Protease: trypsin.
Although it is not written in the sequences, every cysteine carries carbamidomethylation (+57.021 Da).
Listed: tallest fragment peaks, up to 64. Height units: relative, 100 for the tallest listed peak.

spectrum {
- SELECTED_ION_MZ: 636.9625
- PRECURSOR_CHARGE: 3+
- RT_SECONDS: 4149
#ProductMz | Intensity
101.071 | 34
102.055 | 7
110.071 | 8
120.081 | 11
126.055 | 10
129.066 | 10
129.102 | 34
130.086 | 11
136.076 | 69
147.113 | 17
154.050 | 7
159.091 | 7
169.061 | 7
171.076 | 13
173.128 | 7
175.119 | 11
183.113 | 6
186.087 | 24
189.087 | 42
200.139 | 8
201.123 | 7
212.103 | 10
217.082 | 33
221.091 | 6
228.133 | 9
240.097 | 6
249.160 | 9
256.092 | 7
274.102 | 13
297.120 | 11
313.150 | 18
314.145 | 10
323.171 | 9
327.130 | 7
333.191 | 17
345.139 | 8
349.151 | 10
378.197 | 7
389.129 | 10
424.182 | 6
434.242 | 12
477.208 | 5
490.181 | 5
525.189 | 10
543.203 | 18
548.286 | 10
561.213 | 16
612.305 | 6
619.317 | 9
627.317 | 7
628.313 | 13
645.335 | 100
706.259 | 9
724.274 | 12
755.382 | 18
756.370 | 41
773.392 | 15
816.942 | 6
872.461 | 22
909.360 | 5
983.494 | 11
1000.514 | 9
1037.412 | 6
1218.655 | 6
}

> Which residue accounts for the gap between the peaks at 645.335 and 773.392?
With a residue mass of 128.059, glutamine (Q) matches the gap of 128.057.

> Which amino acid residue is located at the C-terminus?
Lysine, i.e. K.

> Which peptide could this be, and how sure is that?
SEGDTAYGQQVQPNTWK (almost certain)

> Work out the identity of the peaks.
147.113 [y1] | 333.191 [y2] | 434.242 [y3] | 548.286 [y4] | 645.335 [y5] | 323.171 [y5(2+)] | 773.392 [y6] | 872.461 [y7] | 1000.514 [y8] | 217.082 [b2] | 274.102 [b3] | 389.129 [b4] | 490.181 [b5] | 561.213 [b6] | 724.274 [b7] | 909.360 [b9] | 1037.412 [b10] | 129.102 [y1-H2O] | 130.086 [y1-NH3] | 627.317 [y5-H2O] | 628.313 [y5-NH3] | 755.382 [y6-H2O] | 756.370 [y6-NH3] | 378.197 [y6-H2O(2+)] | 983.494 [y8-NH3] | 256.092 [b3-H2O] | 543.203 [b6-H2O] | 706.259 [b7-H2O] | 189.087 [a2] | 186.087 [int GQ] | 200.139 [int QV-CO] | 212.103 [int PN] | 221.091 [int YG] | 228.133 [int QV] | 313.150 [int PNT] | 314.145 [int GQQ] | 345.139 [int GDTA] | 349.151 [int YGQ] | 477.208 [int YGQQ] | 101.071 [immonium Q] | 102.055 [immonium E] | 136.076 [immonium Y] | 159.091 [immonium W]

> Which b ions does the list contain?
b2, b3, b4, b5, b6, b7, b9 and b10.

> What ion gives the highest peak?
Peak m/z 645.335 -> y5: the last 5 residues (PNTWK), charge 1+.

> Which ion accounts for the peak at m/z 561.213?
m/z 561.213: b6, the first 6 residues (SEGDTA), charge 1+.

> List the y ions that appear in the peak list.
y1, y2, y3, y4, y5, y6, y7 and y8.